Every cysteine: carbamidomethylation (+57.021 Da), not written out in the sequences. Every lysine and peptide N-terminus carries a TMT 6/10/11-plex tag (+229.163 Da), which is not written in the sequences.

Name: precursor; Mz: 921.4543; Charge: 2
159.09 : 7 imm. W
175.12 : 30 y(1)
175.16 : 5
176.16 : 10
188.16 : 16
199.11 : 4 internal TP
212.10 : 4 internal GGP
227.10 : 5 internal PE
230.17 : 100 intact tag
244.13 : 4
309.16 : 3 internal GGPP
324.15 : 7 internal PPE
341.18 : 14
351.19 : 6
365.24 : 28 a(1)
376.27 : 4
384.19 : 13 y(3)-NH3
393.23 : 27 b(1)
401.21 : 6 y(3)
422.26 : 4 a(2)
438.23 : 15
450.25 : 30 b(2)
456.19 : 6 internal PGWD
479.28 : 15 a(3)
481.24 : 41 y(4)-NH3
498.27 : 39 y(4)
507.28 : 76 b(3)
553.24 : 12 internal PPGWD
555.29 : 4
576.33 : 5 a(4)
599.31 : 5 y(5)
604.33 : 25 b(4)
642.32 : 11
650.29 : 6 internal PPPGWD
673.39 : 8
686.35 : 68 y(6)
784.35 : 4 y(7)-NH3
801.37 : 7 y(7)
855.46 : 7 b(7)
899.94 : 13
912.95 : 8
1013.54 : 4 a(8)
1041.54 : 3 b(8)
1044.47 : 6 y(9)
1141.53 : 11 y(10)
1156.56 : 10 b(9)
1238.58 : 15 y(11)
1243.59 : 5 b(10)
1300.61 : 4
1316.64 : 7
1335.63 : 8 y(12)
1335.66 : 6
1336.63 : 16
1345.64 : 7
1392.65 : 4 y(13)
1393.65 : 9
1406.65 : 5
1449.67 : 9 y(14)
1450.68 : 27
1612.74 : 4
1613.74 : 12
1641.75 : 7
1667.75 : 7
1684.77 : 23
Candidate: YGGPPPGWDSTPPER
Estimated confidence: 99%
Alternatives: n/a
Modified residues: only the fixed ones | Chemical formula: C81[13C]4H121N20[15N]O25 | Theoretical neutral mass: 1840.8947 Da | Precursor error: -0.4 ppm | Matched intensity: 72% | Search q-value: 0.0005 | Precursor neutral mass: 1840.894 Da

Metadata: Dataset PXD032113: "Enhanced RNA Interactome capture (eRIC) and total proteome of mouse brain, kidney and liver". Sample from Mus musculus. Digestion of the proteins employed trypsin. Measurements were performed with Orbitrap Fusion Lumos as the instrument.